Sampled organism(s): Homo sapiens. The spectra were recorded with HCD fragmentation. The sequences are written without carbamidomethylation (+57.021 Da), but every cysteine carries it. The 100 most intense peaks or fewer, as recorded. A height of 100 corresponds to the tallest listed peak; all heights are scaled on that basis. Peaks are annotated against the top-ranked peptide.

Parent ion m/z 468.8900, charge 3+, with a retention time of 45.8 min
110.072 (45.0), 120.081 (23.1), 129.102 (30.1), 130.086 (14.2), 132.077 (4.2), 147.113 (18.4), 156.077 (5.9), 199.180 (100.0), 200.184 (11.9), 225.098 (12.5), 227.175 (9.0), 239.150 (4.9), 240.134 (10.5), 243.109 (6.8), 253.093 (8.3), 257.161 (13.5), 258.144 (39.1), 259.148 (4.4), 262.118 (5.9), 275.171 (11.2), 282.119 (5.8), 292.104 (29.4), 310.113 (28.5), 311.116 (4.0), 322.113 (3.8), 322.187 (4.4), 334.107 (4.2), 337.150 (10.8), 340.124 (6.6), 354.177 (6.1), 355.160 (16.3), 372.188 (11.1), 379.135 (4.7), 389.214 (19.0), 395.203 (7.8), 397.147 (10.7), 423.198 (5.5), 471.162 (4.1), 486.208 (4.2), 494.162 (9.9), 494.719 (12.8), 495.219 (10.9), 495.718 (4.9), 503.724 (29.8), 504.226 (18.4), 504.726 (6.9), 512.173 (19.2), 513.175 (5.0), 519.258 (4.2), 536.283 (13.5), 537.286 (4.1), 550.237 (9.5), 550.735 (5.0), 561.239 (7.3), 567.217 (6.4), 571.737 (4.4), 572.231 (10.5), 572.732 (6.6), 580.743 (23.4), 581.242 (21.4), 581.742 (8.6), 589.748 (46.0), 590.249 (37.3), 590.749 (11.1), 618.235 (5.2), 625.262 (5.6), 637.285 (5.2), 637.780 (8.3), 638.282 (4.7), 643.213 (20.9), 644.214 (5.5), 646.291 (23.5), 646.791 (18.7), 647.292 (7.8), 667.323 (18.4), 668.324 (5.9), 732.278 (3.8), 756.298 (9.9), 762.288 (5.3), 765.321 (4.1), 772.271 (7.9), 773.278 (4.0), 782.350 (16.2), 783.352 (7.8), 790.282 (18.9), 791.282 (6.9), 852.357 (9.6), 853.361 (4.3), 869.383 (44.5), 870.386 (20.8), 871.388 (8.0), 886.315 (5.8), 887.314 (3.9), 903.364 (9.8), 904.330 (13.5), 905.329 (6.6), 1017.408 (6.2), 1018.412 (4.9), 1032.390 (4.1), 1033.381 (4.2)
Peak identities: 199.18 a2 | 589.75 y10^2 | 110.07 imm. H | 869.38 b8 | 258.14 y2-17 | 590.25 y10^2+i | 129.10 y1-18 | 503.72 y8^2 | 310.11 GDH internal | 646.29 y11^2 | 580.74 y10-18^2 | 120.08 imm. F | 581.24 y10-18^2+i | 870.39 b8+i | 389.21 y3 | 646.79 y11^2+i | 147.11 y1 | 504.23 y8^2+i | 667.32 y5 | 782.35 y6 | 130.09 y1-17 | 257.16 y2-18 | 536.28 b5 | 494.72 y8-18^2 | 225.10 HS internal | 200.18 a2+i | 275.17 y2 | 590.75 y10^2+2i | 372.19 y3-17 | 495.22 y8-18^2+i | 397.15 GDHS internal | 852.36 y7-17 | 227.18 b2 | 581.74 y10-18^2+2i | 253.09 DH internal | 637.78 y11-17^2 | 871.39 b8+2i | 647.29 y11^2+2i | 783.35 y6+i | 561.24 y9^2 | 504.73 y8^2+2i | 243.11 NQ internal | 340.12 DHS internal | 668.32 y5+i | 262.12 FN internal | 423.20 IGDH internal | 637.29 y11-18^2 | 495.72 y8-18^2+2i | 638.28 y11-17^2+i | 259.15 y2-17+i | 853.36 y7-17+i | 519.26 y4-17 | 334.11 SDM internal | 537.29 b5+i | 471.16 HSDM internal | 765.32 y6-17 | 311.12 GDH internal+i | 322.11 DHS-18 internal
Ranked matches:
1) LIGDHSDMFNQK [99%]
Formula: C60H93N17O20S
Monoisotopic mass: 1403.6503 Da
Intensity explained: 73%
Bonds covered: 11 of 11
Neutral mass: 1403.648 Da
Residues whose order the peaks leave open: none